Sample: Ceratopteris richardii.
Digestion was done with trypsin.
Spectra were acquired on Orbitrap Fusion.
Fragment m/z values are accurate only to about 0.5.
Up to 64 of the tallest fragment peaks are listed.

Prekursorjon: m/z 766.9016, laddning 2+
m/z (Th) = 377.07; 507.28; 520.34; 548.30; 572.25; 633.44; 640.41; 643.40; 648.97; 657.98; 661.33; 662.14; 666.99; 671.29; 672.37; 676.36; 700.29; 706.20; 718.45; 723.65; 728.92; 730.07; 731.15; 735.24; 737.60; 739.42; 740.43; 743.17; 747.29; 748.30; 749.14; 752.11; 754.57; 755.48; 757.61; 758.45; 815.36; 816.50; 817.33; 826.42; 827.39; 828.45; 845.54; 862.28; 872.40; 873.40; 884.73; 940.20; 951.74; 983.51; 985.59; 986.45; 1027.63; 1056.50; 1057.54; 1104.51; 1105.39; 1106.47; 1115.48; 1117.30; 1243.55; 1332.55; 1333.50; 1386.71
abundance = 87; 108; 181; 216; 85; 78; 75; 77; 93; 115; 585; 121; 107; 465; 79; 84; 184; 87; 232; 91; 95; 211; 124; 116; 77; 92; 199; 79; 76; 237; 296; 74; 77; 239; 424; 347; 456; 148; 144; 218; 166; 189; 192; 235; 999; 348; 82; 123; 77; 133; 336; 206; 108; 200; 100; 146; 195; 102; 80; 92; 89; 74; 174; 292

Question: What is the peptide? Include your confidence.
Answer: {"AEYLALGGSPDQALK": "very strong"}

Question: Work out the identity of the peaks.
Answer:
671.29  y6+
815.36  y8+
872.40  y9+
985.59  y10+
1332.55  y13+
666.99  y13++
548.30  b5+
661.33  b6+
718.45  b7+
862.28  b9+
1386.71  b14+
740.43  y7-H2O+
643.40  b6-H2O+
700.29  b7-H2O+
520.34  a5+
633.44  a6+
747.29  a8+
1056.50  y11+ or b11-H2O+
757.61  precursor-H2O++
662.14  b6+ M+1
672.37  y6+ M+1
816.50  y8+ M+1
873.40  y9+ M+1
986.45  y10+ M+1

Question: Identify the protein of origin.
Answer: L-ascorbate peroxidase (KP509_13G046100, A0A8T2THA0), residues 390 to 404.

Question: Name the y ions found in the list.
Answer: y6, y8, y9, y10 and y13.

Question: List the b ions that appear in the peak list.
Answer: b5, b6, b7, b9 and b14.